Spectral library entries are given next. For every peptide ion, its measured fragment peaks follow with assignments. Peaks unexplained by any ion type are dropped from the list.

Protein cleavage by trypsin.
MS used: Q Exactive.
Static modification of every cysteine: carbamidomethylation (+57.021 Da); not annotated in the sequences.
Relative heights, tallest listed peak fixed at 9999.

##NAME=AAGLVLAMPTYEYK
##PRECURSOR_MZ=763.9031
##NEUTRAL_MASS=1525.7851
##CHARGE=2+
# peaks
• 115.087 <984> = a(2)
• 136.076 <1622> = imm. Y
• 143.082 <2511> = b(2)
• 143.118 <1146> = int GL-28
• 147.113 <983> = y(1)
• 171.113 <1299> = int GL
• 200.104 <8835> = b(3)
• 284.197 <827> = int VLA
• 285.191 <4152> = a(4)
• 310.177 <1168> = y(2)
• 313.188 <2427> = b(4)
• 412.255 <1332> = b(5)
• 421.208 <2027> = y(3)-18
• 491.213 <2382> = int PTYE
• 800.381 <9999> = y(6)
Confidence: 99%

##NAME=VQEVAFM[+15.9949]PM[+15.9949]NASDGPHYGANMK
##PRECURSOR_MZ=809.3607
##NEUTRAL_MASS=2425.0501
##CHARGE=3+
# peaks
• 101.072 <809> = imm. Q
• 120.082 <4189> = imm. F
• 129.103 <3071> = y(1)-18
• 130.086 <673> = y(1)-17
• 136.076 <1202> = imm. Y
• 147.113 <2065> = y(1)
• 200.140 <559> = a(2)
• 201.124 <862> = int EV-28
• 211.109 <3586> = b(2)-17
• 219.113 <1160> = int AF
• 228.134 <9999> = b(2)
• 229.116 <590> = int EV
• 243.109 <487> = int GAN
• 245.096 <1972> = int M[+15.9949]P
• 258.109 <2907> = int QE
• 292.139 <496> = int GPH
• 318.182 <515> = int VAF
• 340.150 <2849> = b(3)-17
• 357.178 <6098> = b(3)
• 359.139 <782> = int PM[+15.9949]N
• 392.198 <673> = y(3)
• 430.179 <484> = int PM[+15.9949]NA
• 459.220 <931> = y(8)^2
• 517.206 <479> = int PM[+15.9949]NAS
• 520.252 <1291> = y(5)
• 683.324 <1363> = y(6)
• 974.447 <4260> = y(9)
• 1089.477 <743> = y(10)
• 1176.508 <1968> = y(11)
• 1247.552 <833> = y(12)
• 1361.583 <734> = y(13)
• 1541.679 <3086> = y(15)-64
• 1605.684 <5820> = y(15)
Confidence: 99%

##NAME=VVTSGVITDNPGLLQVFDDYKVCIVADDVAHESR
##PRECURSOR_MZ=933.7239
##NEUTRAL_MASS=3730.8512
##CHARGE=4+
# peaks
• 120.081 <2370> = imm. F
• 136.076 <1345> = imm. Y
• 155.083 <2080> = int PG
• 171.077 <1820> = int TS-18
• 171.149 <9999> = a(2)
• 175.119 <1169> = y(1)
• 189.087 <1009> = int TS
• 199.145 <6825> = b(2)
• 201.124 <1701> = int VT
• 212.104 <935> = int NP
• 215.140 <1244> = int IT
• 228.098 <3630> = int TSG-18
• 242.151 <1758> = int LQ
• 244.130 <2496> = int SGV
• 246.108 <2644> = int TSG
• 262.152 <2964> = y(2)
• 268.166 <3606> = int PGL
• 282.182 <1129> = b(3)-18
• 300.192 <1564> = b(3)
• 331.125 <918> = int TDN
• 345.177 <5039> = int VTSG
• 378.129 <2053> = int FDD
• 381.252 <1398> = int PGLL
• 391.194 <1855> = y(3)
• 426.237 <2588> = b(5)-18
• 444.250 <3830> = b(5)
• 509.309 <1976> = int PGLLQ
• 525.304 <954> = b(6)-18
• 528.254 <2301> = y(4)
• 543.315 <1598> = b(6)
• 599.291 <3757> = y(5)
• 608.379 <1313> = int PGLLQV
• 698.359 <5541> = y(6)
• 813.386 <4968> = y(7)
• 928.412 <4304> = y(8)
• 999.453 <9530> = y(9)
• 1098.521 <7929> = y(10)
• 1211.604 <3728> = y(11)
• 1371.638 <8710> = y(12)
• 1373.670 <3081> = y(24)^2
• 1470.704 <5805> = y(13)
• 1761.859 <2986> = y(15)
• 2138.983 <5366> = y(18)
• 2238.055 <5122> = y(19)
• 2349.086 <3596> = y(20)-17
• 2479.210 <6098> = y(21)
• 2649.286 <2012> = y(23)
• 2746.354 <7841> = y(24)
Confidence: 99%

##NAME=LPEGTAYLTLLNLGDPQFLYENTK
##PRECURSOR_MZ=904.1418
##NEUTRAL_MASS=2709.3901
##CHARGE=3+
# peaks
• 101.072 <736> = imm. Q
• 120.081 <2551> = imm. F
• 129.103 <1139> = y(1)-18
• 130.086 <1286> = y(1)-17
• 136.076 <4704> = imm. Y
• 147.113 <2066> = y(1)
• 197.128 <875> = int LT-18
• 200.140 <2771> = int LN-28
• 211.146 <650> = b(2)
• 215.139 <1090> = int LT
• 226.119 <9384> = int PQ
• 227.103 <1499> = int PE
• 228.134 <3398> = int LN
• 230.150 <1005> = y(2)-18
• 248.162 <1463> = y(2)
• 284.124 <1356> = int PEG
• 293.113 <689> = int YE
• 340.186 <855> = b(3)
• 341.146 <782> = int DPQ
• 345.182 <868> = y(3)-17
• 362.205 <2546> = y(3)
• 373.188 <3972> = int PQF
• 385.170 <1179> = int PEGT
• 456.210 <684> = int PEGTA
• 473.234 <2629> = y(4)-18
• 491.245 <2783> = y(4)
• 569.296 <1265> = b(6)
• 619.270 <1748> = int PEGTAY
• 654.311 <6323> = y(5)
• 704.365 <1312> = a(7)
• 714.340 <1345> = b(7)-18
• 732.353 <5717> = b(7)
• 767.392 <3845> = y(6)
• 914.462 <3222> = y(7)
• 928.478 <9999> = b(9)-18
• 946.474 <1193> = b(9)
• 1041.559 <3601> = b(10)-18
• 1059.579 <2084> = b(10)
• 1139.582 <7836> = y(9)
• 1311.615 <3830> = y(11)
Confidence: 99%